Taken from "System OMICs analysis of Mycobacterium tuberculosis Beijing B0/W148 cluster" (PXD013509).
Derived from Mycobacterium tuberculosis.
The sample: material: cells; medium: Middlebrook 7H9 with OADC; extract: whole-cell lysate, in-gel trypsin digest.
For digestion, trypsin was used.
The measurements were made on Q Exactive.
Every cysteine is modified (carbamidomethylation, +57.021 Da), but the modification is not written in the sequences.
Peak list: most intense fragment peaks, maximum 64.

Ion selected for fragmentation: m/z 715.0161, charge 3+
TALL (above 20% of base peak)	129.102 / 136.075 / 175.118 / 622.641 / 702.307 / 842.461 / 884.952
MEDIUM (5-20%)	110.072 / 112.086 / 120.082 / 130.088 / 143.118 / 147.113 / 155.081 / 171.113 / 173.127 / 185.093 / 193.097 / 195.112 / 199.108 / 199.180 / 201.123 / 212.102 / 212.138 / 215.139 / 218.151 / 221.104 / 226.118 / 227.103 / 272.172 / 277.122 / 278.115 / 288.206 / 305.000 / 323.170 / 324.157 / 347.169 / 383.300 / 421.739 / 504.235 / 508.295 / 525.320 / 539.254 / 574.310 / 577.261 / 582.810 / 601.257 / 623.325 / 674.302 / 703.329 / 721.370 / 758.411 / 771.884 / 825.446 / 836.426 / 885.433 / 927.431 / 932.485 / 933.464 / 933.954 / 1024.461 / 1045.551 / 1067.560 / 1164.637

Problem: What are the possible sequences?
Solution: GGYPPETGGYPPQPGYPRPR (99%)

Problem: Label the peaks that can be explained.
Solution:
mz,ion
112.086,immonium R-NH3
136.075,immonium Y
155.081,int PG
175.118,y1
195.112,int PP
199.108,int PE-CO
226.118,int PQ
227.103,int PE
272.172,y2
278.115,b3
323.170,int PPQ
324.157,int PPE
421.739,y7^2+
508.295,y4-NH3
525.320,y4
574.310,y10-NH3^2+
582.810,y10^2+
601.257,b6
702.307,b7
721.370,y13^2+
771.884,y14^2+
825.446,y7-NH3
836.426,y15^2+
842.461,y7
884.952,y16^2+
927.431,b18-H2O^2+
933.464,y17^2+
1067.560,y9
1164.637,y10

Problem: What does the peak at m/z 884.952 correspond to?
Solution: The ion observed at m/z 884.952 is y16^2+. It represents the last 16 residues (PETGGYPPQPGYPRPR), charge 2+.